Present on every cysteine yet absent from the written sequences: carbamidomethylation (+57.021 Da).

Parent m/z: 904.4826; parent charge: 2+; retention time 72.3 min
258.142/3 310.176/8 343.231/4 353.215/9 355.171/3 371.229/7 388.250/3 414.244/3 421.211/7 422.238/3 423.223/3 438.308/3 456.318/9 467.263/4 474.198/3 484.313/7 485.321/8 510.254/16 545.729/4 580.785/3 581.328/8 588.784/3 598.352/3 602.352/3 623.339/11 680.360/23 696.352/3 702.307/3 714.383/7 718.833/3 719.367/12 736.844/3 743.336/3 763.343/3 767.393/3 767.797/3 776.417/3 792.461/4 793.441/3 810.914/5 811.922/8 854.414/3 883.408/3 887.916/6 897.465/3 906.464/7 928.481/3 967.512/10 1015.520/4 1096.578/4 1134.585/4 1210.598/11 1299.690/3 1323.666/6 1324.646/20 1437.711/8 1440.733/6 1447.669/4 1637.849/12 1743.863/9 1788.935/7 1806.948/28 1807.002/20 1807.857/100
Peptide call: GISILNDQSSLGLAQ(+0.98)YK
Confidence in the match: strong, 95%
Share of listed intensity explained: 42% | Measured neutral mass: 1806.951 Da | Stretches of unproven order: G1-I2, D7-Q8, A14-Q15, Y16-K17
Peak identities:
b3 258.14
y2 310.18
a4 343.23
b4-18 353.22
b4 371.23
y3-18 421.21
a5 456.32
b5 484.31
y4 510.25
b6-17 581.33
b6 598.35
y5 623.34
y6 680.36
b7-17 696.35
y13^2 719.37
y14-17^2 767.39
y7-17 776.42
y7 793.44
y15-17^2 810.91
b9 928.48
y9 967.51
b10 1015.52
y11 1210.60
y12 1324.65
y13 1437.71
y15 1637.85

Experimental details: The sample derives from Flavobacterium johnsoniae. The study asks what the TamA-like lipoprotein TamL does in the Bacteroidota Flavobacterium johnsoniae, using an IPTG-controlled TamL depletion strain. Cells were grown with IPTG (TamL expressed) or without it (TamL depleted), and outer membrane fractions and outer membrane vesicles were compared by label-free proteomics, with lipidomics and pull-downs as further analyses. Sample details: medium: CYE medium. The peptides result from digestion with trypsin. Run on timsTOF Pro.